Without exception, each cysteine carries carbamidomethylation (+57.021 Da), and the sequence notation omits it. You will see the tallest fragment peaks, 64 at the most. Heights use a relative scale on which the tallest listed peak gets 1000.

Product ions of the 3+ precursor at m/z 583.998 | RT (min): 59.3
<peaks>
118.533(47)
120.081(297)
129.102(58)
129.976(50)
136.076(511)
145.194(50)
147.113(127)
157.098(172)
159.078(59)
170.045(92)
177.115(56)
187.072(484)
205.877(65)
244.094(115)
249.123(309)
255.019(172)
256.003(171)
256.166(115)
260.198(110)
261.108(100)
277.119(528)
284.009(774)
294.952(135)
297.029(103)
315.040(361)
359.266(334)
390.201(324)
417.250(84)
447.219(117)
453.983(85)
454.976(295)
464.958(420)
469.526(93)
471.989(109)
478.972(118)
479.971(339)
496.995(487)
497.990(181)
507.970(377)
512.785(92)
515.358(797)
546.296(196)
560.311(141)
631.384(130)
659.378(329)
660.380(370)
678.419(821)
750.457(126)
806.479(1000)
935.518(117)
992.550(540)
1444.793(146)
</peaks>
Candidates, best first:
1) FEILGVVGEGAYGVVLK - 0.99
Modifications: none | Formula: C83H132N18O23 | Bonds covered: 12 of 16 | Source protein: Cyclin-dependent kinase-like 5 (CDKL5, O76039) | Observed mass: 1748.972 Da
Ions assigned: 120.08: Imm-F; 129.10: y1-H2O; 136.08: Imm-Y; 147.11: y1; 157.10: int(GV); 159.08: int(GE-CO); 187.07: int(GE); 244.09: int(GEG); 249.12: a2; 256.17: int(GVV); 260.20: y2; 277.12: b2; 359.27: y3; 390.20: b3; 515.36: y5; 560.31: b5; 631.38: a6; 659.38: b6; 678.42: y6; 806.48: y8; 935.52: y9; 992.55: y10

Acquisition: This sample is of Homo sapiens origin. Enzyme used for proteolysis: trypsin. Precursors were fragmented using HCD.